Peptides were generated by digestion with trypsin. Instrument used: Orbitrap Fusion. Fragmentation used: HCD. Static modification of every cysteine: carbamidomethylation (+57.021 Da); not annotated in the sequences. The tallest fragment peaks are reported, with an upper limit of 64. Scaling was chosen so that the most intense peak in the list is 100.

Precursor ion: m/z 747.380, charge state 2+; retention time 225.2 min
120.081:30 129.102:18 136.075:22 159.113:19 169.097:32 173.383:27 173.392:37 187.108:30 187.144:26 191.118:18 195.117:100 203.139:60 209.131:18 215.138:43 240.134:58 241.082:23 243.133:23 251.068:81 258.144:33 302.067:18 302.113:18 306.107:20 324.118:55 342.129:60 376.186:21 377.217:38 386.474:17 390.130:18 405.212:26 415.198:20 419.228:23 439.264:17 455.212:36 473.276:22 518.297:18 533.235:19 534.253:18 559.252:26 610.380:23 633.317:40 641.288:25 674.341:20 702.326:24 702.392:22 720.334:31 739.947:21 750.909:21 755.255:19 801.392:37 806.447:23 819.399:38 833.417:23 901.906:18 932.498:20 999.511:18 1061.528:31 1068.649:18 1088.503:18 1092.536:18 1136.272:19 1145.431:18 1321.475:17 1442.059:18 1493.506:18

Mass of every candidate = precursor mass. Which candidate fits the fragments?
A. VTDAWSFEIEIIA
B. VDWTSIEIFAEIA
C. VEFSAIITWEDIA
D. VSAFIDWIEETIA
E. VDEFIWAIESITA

VSAFIDWIEETIA, listed as D.

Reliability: very strong
Peak identities:
mz,ion
203.139,y2 +IA
187.108,b2 +VS
258.144,b3 +A
405.212,b4 +F
518.297,b5 +I
633.317,b6 +D
819.399,b7 +W
932.498,b8 +I
1061.528,b9 +E
169.097,b2-H2O
240.134,b3-H2O
801.392,b7-H2O
159.113,a2
377.217,a4
376.186,internal-FID
415.198,internal-IDW
419.228,internal-SAFI
120.081,Imm-F